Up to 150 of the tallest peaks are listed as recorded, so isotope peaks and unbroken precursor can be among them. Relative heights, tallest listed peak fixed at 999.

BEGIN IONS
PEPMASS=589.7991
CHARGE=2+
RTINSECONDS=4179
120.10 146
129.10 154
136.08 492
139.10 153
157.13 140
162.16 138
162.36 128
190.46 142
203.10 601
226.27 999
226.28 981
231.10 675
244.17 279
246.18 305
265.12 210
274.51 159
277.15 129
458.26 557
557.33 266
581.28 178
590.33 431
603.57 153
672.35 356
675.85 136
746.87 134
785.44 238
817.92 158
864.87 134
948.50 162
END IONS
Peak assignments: y1-H2O 129.10; imm Y 136.08; a2 203.10; b2 231.10; y2 246.18; internal YL 277.15; y4 458.26; y5 557.33; y6 672.35; y7 785.44; y8 948.50
Putative peptide: TEYLDVPDVK
How sure: 99%
Runners-up: none found
Calculated monoisotopic mass: 1177.5867 Da
Precursor error: -2.6 ppm
Cleavages seen: 6 of 9
Protein match: Methylthioribose-1-phosphate isomerase (CHLRE_16g673550v5, A0A2K3CVJ1)
Residues: 91-100
Observed mass: 1177.584 Da

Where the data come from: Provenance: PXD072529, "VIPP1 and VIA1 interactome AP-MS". The study covers Synechocystis sp. PCC 6803 and Chlamydomonas reinhardtii. Sample conditions: extract: co-immunoprecipitation eluate, in-gel trypsin digest. Digest: trypsin. Precursor fragmentation: HCD.